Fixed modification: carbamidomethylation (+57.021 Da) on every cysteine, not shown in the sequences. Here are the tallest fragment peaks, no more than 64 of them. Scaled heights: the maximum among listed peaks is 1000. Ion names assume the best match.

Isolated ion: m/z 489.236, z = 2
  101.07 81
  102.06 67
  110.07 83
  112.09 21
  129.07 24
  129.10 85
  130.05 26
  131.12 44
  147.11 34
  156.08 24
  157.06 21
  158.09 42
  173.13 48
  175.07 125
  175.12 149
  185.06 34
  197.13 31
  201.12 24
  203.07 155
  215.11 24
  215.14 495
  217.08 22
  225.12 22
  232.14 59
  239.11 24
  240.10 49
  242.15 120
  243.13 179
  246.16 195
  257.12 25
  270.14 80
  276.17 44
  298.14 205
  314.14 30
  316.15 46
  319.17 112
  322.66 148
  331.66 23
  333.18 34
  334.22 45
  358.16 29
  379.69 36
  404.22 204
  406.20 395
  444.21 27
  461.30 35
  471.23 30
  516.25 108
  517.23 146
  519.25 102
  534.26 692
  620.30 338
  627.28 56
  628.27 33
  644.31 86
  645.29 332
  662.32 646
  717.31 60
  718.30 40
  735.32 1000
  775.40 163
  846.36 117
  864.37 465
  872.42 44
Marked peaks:
175.12: y1
232.14: y2
319.17: y3
406.20: y4
534.26: y5
662.32: y6
331.66: y6++
775.40: y7
203.07: b2
316.15: b3
444.21: b4
158.09: y1-NH3
215.11: y2-NH3
516.25: y5-H2O
517.23: y5-NH3
644.31: y6-H2O
645.29: y6-NH3
322.66: y6-H2O++
379.69: y7-NH3++
185.06: b2-H2O
298.14: b3-H2O
175.07: a2
173.13: internal-SL-CO
201.12: internal-SL
242.15: internal-LQ
257.12: internal-QQ
101.07: Q immonium
112.09: R-NH3 immonium
Suggested sequence: DSLQQSSGR - very high
PTMs: none; Formula: C37H64N14O17; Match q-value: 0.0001; Source protein: Dystrophin (DMD, P11532); Position in protein: 2043-2051; Protein's organism: Homo sapiens; Residues whose order the peaks leave open: D1-S2

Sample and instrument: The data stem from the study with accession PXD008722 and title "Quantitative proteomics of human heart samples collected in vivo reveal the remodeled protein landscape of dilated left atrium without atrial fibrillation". Organism: Homo sapiens. Recorded for this sample: material: right atrium biopsy; clinical group: mitral valve regurgitation; fraction: 3. The digest was prepared with trypsin. Instrument and fragmentation method: Q Exactive, HCD.